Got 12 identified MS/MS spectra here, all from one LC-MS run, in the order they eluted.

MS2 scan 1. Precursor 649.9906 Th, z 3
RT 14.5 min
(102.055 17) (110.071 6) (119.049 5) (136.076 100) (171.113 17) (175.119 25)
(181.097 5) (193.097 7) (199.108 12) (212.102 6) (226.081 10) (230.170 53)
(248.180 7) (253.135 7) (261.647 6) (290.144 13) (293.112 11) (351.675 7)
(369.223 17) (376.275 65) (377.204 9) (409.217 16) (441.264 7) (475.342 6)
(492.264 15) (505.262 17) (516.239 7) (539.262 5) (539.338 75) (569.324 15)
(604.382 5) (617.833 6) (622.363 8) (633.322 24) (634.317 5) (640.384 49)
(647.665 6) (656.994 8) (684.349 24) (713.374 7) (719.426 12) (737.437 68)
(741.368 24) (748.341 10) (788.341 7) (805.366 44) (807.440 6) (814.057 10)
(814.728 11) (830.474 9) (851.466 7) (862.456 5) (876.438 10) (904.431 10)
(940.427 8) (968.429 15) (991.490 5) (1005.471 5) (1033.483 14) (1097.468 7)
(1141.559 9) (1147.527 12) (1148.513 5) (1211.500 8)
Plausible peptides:
- [+229.1629]-M[+15.9949]QQN[+0.9840]GYENPTYK[+229.1629], firm, 98%
Modified residues: a TMT 6/10/11-plex tag on the N-terminus, oxidation on M1, deamidation on N4 and a TMT 6/10/11-plex tag on K12
Mass error: +2.6 ppm
Share of listed intensity explained: 71%
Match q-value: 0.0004
Marked peaks:
376.275  y1 +K[+229.1629]
539.338  y2 +Y
640.384  y3 +T
737.437  y4 +P
369.223  y4^2+
377.204  b1 +[+229.1629]-M[+15.9949]
505.262  b2 +Q
633.322  b3 +Q
748.341  b4 +N[+0.9840]
805.366  b5 +G
968.429  b6 +Y
1097.468  b7 +E
1211.500  b8 +N
719.426  y4-H2O
441.264  b2-CH4SO
569.324  b3-CH4SO
684.349  b4-CH4SO
741.368  b5-CH4SO
788.341  b5-NH3
904.431  b6-CH4SO
171.113  internal-PT-CO
181.097  internal-PT-H2O
199.108  internal-PT
212.102  internal-NP
293.112  internal-YE
102.055  Imm-E
136.076  Imm-Y
230.170  cleaved tag

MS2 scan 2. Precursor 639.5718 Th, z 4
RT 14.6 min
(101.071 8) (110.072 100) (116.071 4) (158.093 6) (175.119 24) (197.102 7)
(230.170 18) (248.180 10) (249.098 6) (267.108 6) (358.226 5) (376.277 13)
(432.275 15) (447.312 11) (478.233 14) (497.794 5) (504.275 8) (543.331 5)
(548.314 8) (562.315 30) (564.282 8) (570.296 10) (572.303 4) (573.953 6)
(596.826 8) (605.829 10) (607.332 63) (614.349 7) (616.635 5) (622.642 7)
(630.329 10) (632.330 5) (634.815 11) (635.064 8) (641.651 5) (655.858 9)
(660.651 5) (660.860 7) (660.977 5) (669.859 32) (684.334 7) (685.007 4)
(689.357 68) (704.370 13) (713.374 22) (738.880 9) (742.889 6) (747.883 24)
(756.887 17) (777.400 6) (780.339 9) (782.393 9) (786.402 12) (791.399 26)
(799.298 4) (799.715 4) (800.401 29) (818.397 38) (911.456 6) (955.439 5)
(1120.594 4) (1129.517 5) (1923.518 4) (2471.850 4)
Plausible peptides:
- [+229.1629]-K[+229.1629]FEMESQSSSHEGGALSER selected as M+1, firm, 99%
Modified residues: a TMT 6/10/11-plex tag on the N-terminus and a TMT 6/10/11-plex tag on K1
Share of listed intensity explained: 68%
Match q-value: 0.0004
Marked peaks:
175.119  y1 +R
504.275  y4 +LSE
632.330  y6 +GA
689.357  y7 +G
818.397  y8 +E
478.233  y9^2+ +H
1129.517  y11 +SS
432.275  b3^2+ +[+229.1629]-K[+229.1629]FE
497.794  b4^2+ +M
562.315  b5^2+ +E
605.829  b6^2+ +S
669.859  b7^2+ +Q
713.374  b8^2+ +S
756.887  b9^2+ +S
800.401  b10^2+ +S
622.642  b12^3+ +HE
641.651  b13^3+ +G
660.651  b14^3+ +G
684.334  b15^3+ +A
158.093  y1-NH3
596.826  b6-H2O^2+
660.860  b7-H2O^2+
704.370  b8-H2O^2+
747.883  b9-H2O^2+
791.399  b10-H2O^2+
634.815  precursor-H2O^4+
635.064  precursor-NH3^4+
249.098  internal-HE-H2O
267.108  internal-HE
101.071  Imm-Q
110.072  Imm-H
230.170  cleaved tag

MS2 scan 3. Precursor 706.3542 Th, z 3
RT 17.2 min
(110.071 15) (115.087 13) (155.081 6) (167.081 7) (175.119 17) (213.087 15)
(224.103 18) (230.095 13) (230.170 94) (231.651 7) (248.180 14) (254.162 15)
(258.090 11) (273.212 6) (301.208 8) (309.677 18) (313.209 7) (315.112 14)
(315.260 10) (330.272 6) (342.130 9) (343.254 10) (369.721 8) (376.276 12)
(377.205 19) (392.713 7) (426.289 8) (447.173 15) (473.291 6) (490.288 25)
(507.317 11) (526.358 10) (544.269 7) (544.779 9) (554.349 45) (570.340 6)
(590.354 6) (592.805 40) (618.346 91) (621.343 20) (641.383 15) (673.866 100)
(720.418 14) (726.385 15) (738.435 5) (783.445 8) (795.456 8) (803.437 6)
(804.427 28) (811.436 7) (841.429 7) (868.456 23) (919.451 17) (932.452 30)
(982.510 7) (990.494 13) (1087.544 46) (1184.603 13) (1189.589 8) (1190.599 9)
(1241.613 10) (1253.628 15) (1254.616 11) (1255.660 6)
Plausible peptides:
- [+229.1629]-M[+15.9949]LQPC[+57.0215]GPPADK[+229.1629]PDES selected as M+1, firm, 99%
Modified residues: a TMT 6/10/11-plex tag on the N-terminus, oxidation on M1, carbamidomethylation on C5 and a TMT 6/10/11-plex tag on K11
Share of listed intensity explained: 53%
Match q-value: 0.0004
Marked peaks:
447.173  y4
804.427  y5 +K[+229.1629]
919.451  y6 +D
990.494  y7 +A
1087.544  y8 +P
544.269  y8^2+
1184.603  y9 +P
592.805  y9^2+
1241.613  y10 +G
377.205  b1 +[+229.1629]-M[+15.9949]
490.288  b2 +L
618.346  b3 +Q
932.452  b6 +PC[+57.0215]G
426.289  b2-CH4SO
554.349  b3-CH4SO
811.436  b5-CH4SO
868.456  b6-CH4SO
590.354  a3
315.112  internal-PC[+57.0215]G
342.130  internal-PDE
570.340  internal-DK[+229.1629]P
641.383  internal-PADK[+229.1629]
738.435  internal-PPADK[+229.1629]
230.170  cleaved tag

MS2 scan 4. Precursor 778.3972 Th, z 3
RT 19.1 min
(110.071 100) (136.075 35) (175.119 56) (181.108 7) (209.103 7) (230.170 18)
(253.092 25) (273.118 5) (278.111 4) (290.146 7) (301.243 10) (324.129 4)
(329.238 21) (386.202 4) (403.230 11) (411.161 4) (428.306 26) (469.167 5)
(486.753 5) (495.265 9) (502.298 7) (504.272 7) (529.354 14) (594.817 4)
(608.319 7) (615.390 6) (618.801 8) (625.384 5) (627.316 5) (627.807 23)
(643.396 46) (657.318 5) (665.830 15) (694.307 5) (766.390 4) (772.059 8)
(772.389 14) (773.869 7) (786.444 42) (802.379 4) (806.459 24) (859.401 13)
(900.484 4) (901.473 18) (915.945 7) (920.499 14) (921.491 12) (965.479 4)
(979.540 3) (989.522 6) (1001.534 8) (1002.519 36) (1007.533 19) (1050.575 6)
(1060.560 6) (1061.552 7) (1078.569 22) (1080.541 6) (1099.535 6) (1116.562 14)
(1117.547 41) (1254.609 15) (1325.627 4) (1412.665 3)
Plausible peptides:
- [+229.1629]-VVTNYNSAHDTN[+0.9840]GNLVIDR selected as M+1, good, 90%
Modified residues: a TMT 6/10/11-plex tag on the N-terminus and deamidation on N12
Share of listed intensity explained: 90%
Marked peaks:
175.119  y1 +R
290.146  y2 +D
403.230  y3 +I
502.298  y4 +V
786.444  y7 +GNL
901.473  y8 +N[+0.9840]
1002.519  y9 +T
1117.547  y10 +D
1254.609  y11 +H
627.807  y11^2+
1412.665  y13 +SA
329.238  b1 +[+229.1629]-V
428.306  b2 +V
529.354  b3 +T
643.396  b4 +N
806.459  b5 +Y
920.499  b6 +N
1007.533  b7 +S
1078.569  b8 +A
608.319  b9^2+ +H
665.830  b10^2+ +D
773.869  b12^2+ +TN[+0.9840]
802.379  b13^2+ +G
859.401  b14^2+ +N
915.945  b15^2+ +L
965.479  b16^2+ +V
273.118  y2-NH3
386.202  y3-NH3
1099.535  y10-H2O
618.801  y11-H2O^2+
625.384  b4-H2O
989.522  b7-H2O
1060.560  b8-H2O
1061.552  b8-NH3
657.318  b10-NH3^2+
301.243  a1
979.540  a7
1050.575  a8
772.059  precursor-H2O^3+
772.389  precursor-NH3^3+
181.108  internal-AH-CO
209.103  internal-AH
253.092  internal-HD
278.111  internal-NY
324.129  internal-AHD
411.161  internal-SAHD
469.167  internal-HDTN[+0.9840]
110.071  Imm-H
136.075  Imm-Y
230.170  cleaved tag

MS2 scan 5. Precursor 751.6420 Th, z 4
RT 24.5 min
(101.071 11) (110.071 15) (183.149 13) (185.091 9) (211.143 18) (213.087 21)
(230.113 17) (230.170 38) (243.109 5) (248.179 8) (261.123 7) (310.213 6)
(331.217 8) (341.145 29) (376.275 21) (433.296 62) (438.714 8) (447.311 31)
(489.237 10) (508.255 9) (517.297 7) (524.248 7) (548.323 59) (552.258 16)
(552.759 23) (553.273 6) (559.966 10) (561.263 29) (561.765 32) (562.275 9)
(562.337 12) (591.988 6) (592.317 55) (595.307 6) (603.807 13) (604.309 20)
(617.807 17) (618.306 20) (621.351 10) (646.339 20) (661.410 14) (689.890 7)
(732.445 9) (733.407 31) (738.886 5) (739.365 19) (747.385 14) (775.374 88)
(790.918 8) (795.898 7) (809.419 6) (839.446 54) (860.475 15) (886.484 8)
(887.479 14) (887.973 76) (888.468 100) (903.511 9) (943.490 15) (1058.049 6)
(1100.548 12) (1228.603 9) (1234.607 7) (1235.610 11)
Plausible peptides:
- [+229.1629]-TWEEIPDQPPDSC[+57.0215]K[+229.1629]EGLDAK[+229.1629] selected as M+1, firm, 99%
Modified residues: a TMT 6/10/11-plex tag on the N-terminus, carbamidomethylation on C13, a TMT 6/10/11-plex tag on K14 and a TMT 6/10/11-plex tag on K20
Share of listed intensity explained: 59%
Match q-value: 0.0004
Marked peaks:
376.275  y1 +K[+229.1629]
447.311  y2 +A
562.337  y3 +D
732.445  y5 +GL
689.890  y8^2+ +C[+57.0215]K[+229.1629]E
733.407  y9^2+ +S
790.918  y10^2+ +D
839.446  y11^2+ +P
559.966  y11^3+
887.973  y12^2+ +P
592.317  y12^3+
1058.049  y15^2+ +PDQ
331.217  b1 +[+229.1629]-T
517.297  b2 +W
646.339  b3 +E
775.374  b4 +E
888.468  b5 +I
1100.548  b7 +PD
1228.603  b8 +Q
943.490  y13-NH3^2+
747.385  a4
860.475  a5
183.149  internal-IP-CO
185.091  internal-PD-CO
211.143  internal-IP
213.087  internal-PD
341.145  internal-PDQ
101.071  Imm-Q
230.170  cleaved tag

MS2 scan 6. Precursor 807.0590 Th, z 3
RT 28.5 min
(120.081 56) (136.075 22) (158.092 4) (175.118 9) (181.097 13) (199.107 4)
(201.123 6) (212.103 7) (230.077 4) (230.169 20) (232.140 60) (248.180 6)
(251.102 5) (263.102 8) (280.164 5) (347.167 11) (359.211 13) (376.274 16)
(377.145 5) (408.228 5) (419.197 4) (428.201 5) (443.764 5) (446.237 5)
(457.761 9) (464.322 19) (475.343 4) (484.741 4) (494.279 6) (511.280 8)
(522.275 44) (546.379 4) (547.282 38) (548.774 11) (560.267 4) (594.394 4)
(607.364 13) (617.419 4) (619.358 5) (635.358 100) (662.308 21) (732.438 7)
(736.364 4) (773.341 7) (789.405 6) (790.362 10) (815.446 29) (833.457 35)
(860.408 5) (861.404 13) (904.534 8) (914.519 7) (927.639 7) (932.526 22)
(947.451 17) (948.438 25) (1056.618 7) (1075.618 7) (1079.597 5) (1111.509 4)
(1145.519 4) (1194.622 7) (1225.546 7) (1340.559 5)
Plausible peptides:
- [+229.1629]-EYIPTVFDNYSAQN[+0.9840]TVDGR, firm, 99%
Modified residues: a TMT 6/10/11-plex tag on the N-terminus and deamidation on N14
Mass error: +0.4 ppm
Share of listed intensity explained: 77%
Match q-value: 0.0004
Marked peaks:
175.118  y1 +R
232.140  y2 +G
347.167  y3 +D
446.237  y4 +V
547.282  y5 +T
662.308  y6 +N[+0.9840]
790.362  y7 +Q
861.404  y8 +A
948.438  y9 +S
1225.546  y11 +NY
1340.559  y12 +D
359.211  b1 +[+229.1629]-E
522.275  b2 +Y
635.358  b3 +I
833.457  b5 +PT
932.526  b6 +V
1079.597  b7 +F
1194.622  b8 +D
158.092  y1-NH3
773.341  y7-NH3
815.446  b5-H2O
914.519  b6-H2O
494.279  a2
607.364  a3
904.534  a6
181.097  internal-PT-H2O
199.107  internal-PT
201.123  internal-TV
230.077  internal-DN
251.102  internal-YS
263.102  internal-FD
377.145  internal-FDN
560.267  internal-PTVFD
120.081  Imm-F
136.075  Imm-Y
230.169  cleaved tag

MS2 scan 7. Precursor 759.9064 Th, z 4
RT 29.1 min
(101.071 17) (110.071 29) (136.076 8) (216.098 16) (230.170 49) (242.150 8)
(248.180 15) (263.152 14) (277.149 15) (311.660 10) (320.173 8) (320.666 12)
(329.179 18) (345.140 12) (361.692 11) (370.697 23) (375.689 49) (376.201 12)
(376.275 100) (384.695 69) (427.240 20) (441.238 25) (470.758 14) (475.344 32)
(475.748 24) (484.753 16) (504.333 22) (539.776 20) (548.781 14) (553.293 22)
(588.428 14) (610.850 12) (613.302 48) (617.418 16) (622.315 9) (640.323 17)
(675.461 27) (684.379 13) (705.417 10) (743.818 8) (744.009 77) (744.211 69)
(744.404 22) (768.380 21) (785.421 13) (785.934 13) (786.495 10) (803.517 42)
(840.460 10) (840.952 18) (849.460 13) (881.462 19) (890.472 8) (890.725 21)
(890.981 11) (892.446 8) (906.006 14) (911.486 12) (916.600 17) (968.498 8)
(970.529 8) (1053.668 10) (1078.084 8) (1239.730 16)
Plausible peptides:
- [+229.1629]-EGHSQISQEIQC[+57.0215]AVADHIQSLVK[+229.1629] selected as M+1, firm, 99%
Modified residues: a TMT 6/10/11-plex tag on the N-terminus, carbamidomethylation on C12 and a TMT 6/10/11-plex tag on K23
Share of listed intensity explained: 66%
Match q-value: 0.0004
Marked peaks:
376.275  y1 +K[+229.1629]
475.344  y2 +V
588.428  y3 +L
675.461  y4 +S
803.517  y5 +Q
916.600  y6 +I
1053.668  y7 +H
1239.730  y9 +AD
705.417  y11^2+ +AV
849.460  y13^2+ +QC[+57.0215]
906.006  y14^2+ +I
970.529  y15^2+ +E
553.293  b3 +[+229.1629]-EGH
277.149  b3^2+
640.323  b4 +S
320.666  b4^2+
768.380  b5 +Q
384.695  b5^2+
881.462  b6 +I
441.238  b6^2+
968.498  b7 +S
484.753  b7^2+
548.781  b8^2+ +Q
613.302  b9^2+ +E
786.495  y5-NH3
840.460  y13-H2O^2+
840.952  y13-NH3^2+
622.315  b4-H2O
311.660  b4-H2O^2+
375.689  b5-H2O^2+
475.748  b7-H2O^2+
539.776  b8-H2O^2+
216.098  internal-SQ
242.150  internal-QI
329.179  internal-SQI
345.140  internal-SQE
101.071  Imm-Q
110.071  Imm-H
230.170  cleaved tag

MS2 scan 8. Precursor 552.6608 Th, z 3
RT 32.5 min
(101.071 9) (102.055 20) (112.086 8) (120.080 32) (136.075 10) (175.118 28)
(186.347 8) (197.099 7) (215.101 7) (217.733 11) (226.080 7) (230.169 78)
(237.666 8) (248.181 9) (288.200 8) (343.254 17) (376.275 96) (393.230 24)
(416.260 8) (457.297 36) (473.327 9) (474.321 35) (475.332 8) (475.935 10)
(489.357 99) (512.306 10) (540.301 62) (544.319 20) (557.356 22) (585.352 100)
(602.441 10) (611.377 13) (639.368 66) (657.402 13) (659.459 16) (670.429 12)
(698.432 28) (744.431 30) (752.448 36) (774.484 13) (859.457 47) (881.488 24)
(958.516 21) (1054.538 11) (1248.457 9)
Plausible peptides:
- [+229.1629]-LNQLVN[+0.9840]SLQQLR, good, 90%
Modified residues: a TMT 6/10/11-plex tag on the N-terminus and deamidation on N6
Mass error: +2.2 ppm
Share of listed intensity explained: 41%
Marked peaks:
175.118  y1 +R
288.200  y2 +L
416.260  y3 +Q
544.319  y4 +Q
657.402  y5 +L
744.431  y6 +S
859.457  y7 +N[+0.9840]
958.516  y8 +V
343.254  b1 +[+229.1629]-L
457.297  b2 +N
585.352  b3 +Q
698.432  b4 +L
557.356  a3
101.071  Imm-Q
112.086  Imm-R-NH3
230.169  cleaved tag

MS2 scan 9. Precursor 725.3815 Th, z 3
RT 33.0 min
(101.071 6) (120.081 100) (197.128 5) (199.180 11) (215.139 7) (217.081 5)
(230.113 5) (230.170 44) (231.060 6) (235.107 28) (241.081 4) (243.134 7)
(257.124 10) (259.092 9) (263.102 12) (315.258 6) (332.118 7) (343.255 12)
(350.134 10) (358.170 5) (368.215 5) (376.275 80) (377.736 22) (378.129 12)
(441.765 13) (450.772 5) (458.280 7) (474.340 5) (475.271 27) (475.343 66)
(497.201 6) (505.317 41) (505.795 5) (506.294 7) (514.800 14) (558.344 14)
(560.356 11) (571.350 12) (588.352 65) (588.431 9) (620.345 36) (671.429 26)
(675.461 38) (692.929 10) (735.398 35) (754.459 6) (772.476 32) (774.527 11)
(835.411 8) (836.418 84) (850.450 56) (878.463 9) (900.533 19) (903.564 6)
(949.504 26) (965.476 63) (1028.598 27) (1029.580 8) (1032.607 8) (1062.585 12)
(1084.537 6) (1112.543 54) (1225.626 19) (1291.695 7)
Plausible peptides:
- [+229.1629]-SGTIFDN[+0.9840]FLITDDEK[+229.1629], firm, 99%
Modified residues: a TMT 6/10/11-plex tag on the N-terminus, deamidation on N7 and a TMT 6/10/11-plex tag on K15
Mass error: +1.4 ppm
Share of listed intensity explained: 60%
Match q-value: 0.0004
Marked peaks:
376.275  y1 +K[+229.1629]
505.317  y2 +E
620.345  y3 +D
836.418  y5 +TD
949.504  y6 +I
1062.585  y7 +L
475.271  b3 +[+229.1629]-SGT
588.352  b4 +I
850.450  b6 +FD
965.476  b7 +N[+0.9840]
1112.543  b8 +F
1225.626  b9 +L
560.356  a4
197.128  internal-TI-H2O
215.139  internal-TI
217.081  internal-TD
231.060  internal-DN[+0.9840]
235.107  internal-FD-CO
263.102  internal-FD
378.129  internal-FDN[+0.9840]
120.081  Imm-F
230.170  cleaved tag

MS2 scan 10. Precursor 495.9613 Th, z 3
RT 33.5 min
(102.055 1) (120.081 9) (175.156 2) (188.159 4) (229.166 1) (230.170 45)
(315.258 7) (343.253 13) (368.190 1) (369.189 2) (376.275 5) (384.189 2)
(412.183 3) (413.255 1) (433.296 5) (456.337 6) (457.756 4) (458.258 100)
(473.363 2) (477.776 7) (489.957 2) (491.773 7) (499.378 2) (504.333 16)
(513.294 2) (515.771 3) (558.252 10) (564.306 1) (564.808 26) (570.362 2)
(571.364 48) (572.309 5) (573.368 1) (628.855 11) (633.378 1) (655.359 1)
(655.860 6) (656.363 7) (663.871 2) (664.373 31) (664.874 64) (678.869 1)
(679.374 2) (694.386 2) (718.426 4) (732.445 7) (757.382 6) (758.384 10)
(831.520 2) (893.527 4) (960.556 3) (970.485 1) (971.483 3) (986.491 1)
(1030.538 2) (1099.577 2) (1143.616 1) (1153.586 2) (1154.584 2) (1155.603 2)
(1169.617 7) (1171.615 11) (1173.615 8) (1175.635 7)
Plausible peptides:
- [+229.1629]-LIDFLEAGK[+229.1629] + a sodium ion in place of a proton (+21.982 Da) (site open), good, 90%
Marked peaks:
376.275  y1 +K[+229.1629]
433.296  y2 +G
504.333  y3 +A
655.359  y4 +E[+21.9819]
458.258  y6^2+ +FL
1030.538  y7 +D
515.771  y7^2+
1143.616  y8 +I
572.309  y8^2+
343.253  b1 +[+229.1629]-L
456.337  b2 +I
571.364  b3 +D
718.426  b4 +F
831.520  b5 +L
315.258  a1
489.957  precursor-H2O^3+
412.183  internal-FLE[+21.9819]
120.081  Imm-F
230.170  cleaved tag

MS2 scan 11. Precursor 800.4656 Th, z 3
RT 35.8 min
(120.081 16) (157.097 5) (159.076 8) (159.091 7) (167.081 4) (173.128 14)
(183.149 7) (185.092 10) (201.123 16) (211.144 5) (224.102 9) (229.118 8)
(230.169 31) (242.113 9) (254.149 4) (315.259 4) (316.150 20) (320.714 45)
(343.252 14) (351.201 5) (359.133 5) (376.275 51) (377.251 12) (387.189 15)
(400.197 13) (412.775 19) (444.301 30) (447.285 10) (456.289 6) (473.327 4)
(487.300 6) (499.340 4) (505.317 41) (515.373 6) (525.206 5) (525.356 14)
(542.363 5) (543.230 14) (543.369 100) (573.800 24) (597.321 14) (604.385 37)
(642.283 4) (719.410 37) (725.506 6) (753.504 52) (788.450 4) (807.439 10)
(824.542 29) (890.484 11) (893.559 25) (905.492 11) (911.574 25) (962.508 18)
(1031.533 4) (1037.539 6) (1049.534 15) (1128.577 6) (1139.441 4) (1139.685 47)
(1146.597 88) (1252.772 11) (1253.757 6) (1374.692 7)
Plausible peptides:
- [+229.1629]-ITVPIASIDIPSGWDVEK[+229.1629] selected as M+1, good, 90%
Modified residues: a TMT 6/10/11-plex tag on the N-terminus and a TMT 6/10/11-plex tag on K18
Share of listed intensity explained: 81%
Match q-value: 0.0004
Marked peaks:
376.275  y1 +K[+229.1629]
505.317  y2 +E
604.385  y3 +V
719.410  y4 +D
905.492  y5 +W
962.508  y6 +G
1049.534  y7 +S
1146.597  y8 +P
573.800  y8^2+
343.252  b1 +[+229.1629]-I
444.301  b2 +T
543.369  b3 +V
753.504  b5 +PI
824.542  b6 +A
911.574  b7 +S
1139.685  b9 +ID
1252.772  b10 +I
351.201  y4-H2O^2+
1031.533  y7-H2O
1128.577  y8-H2O
525.356  b3-H2O
893.559  b7-H2O
315.259  a1
515.373  a3
725.506  a5
157.097  internal-PS-CO
159.076  internal-AS
167.081  internal-PS-H2O
173.128  internal-TV-CO
183.149  internal-PI-CO
185.092  internal-PS
201.123  internal-TV
211.144  internal-PI
224.102  internal-PSG-H2O
229.118  internal-ID
242.113  internal-PSG
316.150  internal-SID
359.133  internal-GWD
387.189  internal-ASID
597.321  internal-PIASID
642.283  internal-PSGWDV
159.091  Imm-W
230.169  cleaved tag

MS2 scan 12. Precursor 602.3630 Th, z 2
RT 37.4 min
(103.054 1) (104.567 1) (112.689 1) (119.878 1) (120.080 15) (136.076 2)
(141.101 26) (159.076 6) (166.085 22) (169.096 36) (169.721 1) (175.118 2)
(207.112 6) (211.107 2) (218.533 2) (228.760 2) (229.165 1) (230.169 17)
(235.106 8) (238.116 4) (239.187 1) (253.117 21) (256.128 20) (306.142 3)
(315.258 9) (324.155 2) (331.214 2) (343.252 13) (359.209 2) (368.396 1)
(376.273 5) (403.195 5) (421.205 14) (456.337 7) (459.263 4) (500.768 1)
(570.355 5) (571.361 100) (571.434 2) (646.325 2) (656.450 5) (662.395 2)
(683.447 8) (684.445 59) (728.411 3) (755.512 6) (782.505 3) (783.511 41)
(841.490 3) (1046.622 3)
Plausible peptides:
- [+229.1629]-IIDIVPASF, firm, 99%
Modified residues: a TMT 6/10/11-plex tag on the N-terminus
Mass error: +0.1 ppm
Share of listed intensity explained: 85%
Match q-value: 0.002
Cleavage: one end was not made by the enzyme
Marked peaks:
166.085  y1 +F
253.117  y2 +S
324.155  y3 +A
421.205  y4 +P
343.252  b1 +[+229.1629]-I
456.337  b2 +I
571.361  b3 +D
684.445  b4 +I
783.511  b5 +V
235.106  y2-H2O
306.142  y3-H2O
403.195  y4-H2O
315.258  a1
656.450  a4
141.101  internal-PA-CO
159.076  internal-AS
169.096  internal-PA
238.116  internal-PAS-H2O
256.128  internal-PAS
120.080  Imm-F
230.169  cleaved tag

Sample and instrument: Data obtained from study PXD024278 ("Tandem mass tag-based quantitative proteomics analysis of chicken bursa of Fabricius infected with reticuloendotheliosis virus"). The sample is from Gallus gallus. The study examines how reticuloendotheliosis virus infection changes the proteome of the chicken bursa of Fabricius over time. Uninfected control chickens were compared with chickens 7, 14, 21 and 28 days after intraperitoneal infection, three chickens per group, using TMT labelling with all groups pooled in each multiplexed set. Bursa ground in liquid nitrogen, TCA/acetone precipitation, SDS lysis, trypsin digestion, TMT labelling and pooling, high-pH reversed-phase fractionation into 6 fractions; nanoLC (EASY-nLC 1000) Q Exactive Plus DDA. Sample details: strain: specific-pathogen-free chicken; material: bursa of Fabricius; fraction: 5. Proteins were proteolysed with trypsin. How were the spectra acquired? On Q Exactive Plus, using HCD.